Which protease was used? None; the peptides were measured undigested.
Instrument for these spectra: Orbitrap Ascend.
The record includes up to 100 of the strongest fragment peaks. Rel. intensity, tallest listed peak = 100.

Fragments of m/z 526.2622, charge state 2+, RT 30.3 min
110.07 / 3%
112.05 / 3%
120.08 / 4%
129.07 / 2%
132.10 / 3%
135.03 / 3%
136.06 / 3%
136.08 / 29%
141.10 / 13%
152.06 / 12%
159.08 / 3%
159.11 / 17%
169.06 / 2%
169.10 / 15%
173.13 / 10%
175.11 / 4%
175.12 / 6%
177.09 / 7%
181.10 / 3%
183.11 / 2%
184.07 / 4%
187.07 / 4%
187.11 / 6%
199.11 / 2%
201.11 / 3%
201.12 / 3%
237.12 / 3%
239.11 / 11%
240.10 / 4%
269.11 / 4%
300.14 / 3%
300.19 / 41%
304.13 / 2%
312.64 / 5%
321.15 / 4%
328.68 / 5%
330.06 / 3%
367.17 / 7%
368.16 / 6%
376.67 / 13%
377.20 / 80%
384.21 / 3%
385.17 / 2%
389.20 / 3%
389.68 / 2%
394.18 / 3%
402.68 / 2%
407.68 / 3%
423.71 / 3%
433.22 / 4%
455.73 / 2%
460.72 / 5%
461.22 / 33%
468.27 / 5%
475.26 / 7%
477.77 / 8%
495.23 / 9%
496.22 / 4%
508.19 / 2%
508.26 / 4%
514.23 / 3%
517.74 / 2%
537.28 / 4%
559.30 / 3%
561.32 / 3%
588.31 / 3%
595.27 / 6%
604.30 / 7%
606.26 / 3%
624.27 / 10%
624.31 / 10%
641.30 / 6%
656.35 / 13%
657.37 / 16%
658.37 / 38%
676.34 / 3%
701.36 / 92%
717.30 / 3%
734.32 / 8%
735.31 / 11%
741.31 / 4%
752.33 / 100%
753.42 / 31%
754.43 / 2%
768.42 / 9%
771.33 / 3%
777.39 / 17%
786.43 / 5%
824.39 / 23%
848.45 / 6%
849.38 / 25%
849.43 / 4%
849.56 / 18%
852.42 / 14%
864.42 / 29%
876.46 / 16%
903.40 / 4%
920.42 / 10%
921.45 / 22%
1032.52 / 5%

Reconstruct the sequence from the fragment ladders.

At charge 2+, a precursor m/z of 526.2622 gives a neutral mass of 1050.510 Da.

b series, read from the N-terminus, starting from a proton (1.007):
b? 240.10: +239.09 = a gap of unknown composition
b? 368.16: +128.06 = Q
b? 496.22: +128.06 = Q
b? 752.33: +256.11 = maybe Q + Q
b? 849.38: +97.05 = P
b? 920.42: +71.04 = A
From the last b ion up to MH+ less water: 113.09 = L/I

These singly charged ions give only part of the sequence: <239.09>QQ<256.11>PAL. Each L may be isoleucine.

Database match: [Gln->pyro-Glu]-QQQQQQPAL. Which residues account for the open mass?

239.09 = [Gln->pyro-Glu]-QQ (calculated 239.091)
256.11 = QQ (calculated 256.117)
Whole peptide: calculated 1050.509 Da, measured 1050.510.

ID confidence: near certain
Annotation: b6 = 752.33; y3 = 300.19; b7 = 849.38; b6-NH3 = 735.31; b8 = 920.42; b6-H2O = 734.32; b3 = 368.16; b8-NH3 = 903.40; b2 = 240.10; b4 = 496.22; y1 = 132.10; b5-H2O = 606.26